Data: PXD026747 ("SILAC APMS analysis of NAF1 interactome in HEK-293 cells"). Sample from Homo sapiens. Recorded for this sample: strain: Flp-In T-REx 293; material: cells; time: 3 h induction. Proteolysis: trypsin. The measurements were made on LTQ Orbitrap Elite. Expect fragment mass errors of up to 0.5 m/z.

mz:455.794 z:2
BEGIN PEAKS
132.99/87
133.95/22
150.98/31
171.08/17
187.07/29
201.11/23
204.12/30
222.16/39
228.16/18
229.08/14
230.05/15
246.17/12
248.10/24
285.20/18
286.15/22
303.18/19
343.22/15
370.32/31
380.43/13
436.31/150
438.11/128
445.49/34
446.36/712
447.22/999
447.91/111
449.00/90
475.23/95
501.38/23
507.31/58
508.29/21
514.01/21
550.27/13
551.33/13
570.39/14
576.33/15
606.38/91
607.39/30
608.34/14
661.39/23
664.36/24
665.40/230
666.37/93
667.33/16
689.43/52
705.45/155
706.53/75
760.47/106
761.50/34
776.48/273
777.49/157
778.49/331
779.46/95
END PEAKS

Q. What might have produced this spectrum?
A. K[Label:2H(4)]INDTIAK[Label:2H(4)]
Confidence: 99%
Lower-ranked matches: -

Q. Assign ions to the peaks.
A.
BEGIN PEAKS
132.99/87 n/a
133.95/22 n/a
150.98/31 n/a
171.08/17 n/a
187.07/29 n/a
201.11/23 n/a
204.12/30 y2-H2O
222.16/39 y2
228.16/18 n/a
229.08/14 n/a
230.05/15 n/a
246.17/12 n/a
248.10/24 n/a
285.20/18 n/a
286.15/22 n/a
303.18/19 n/a
343.22/15 n/a
370.32/31 n/a
380.43/13 n/a
436.31/150 y4
438.11/128 n/a
445.49/34 n/a
446.36/712 n/a
447.22/999 parent-H2O²⁺
447.91/111 n/a
449.00/90 n/a
475.23/95 b4
501.38/23 n/a
507.31/58 n/a
508.29/21 n/a
514.01/21 n/a
550.27/13 n/a
551.33/13 n/a
570.39/14 n/a
576.33/15 b5
606.38/91 n/a
607.39/30 n/a
608.34/14 n/a
661.39/23 a6
664.36/24 n/a
665.40/230 y6
666.37/93 y6 13C
667.33/16 n/a
689.43/52 b6
705.45/155 n/a
706.53/75 n/a
760.47/106 b7
761.50/34 n/a
776.48/273 n/a
777.49/157 n/a
778.49/331 y7
779.46/95 y7 13C
END PEAKS

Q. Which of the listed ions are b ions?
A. b4, b5, b6 and b7.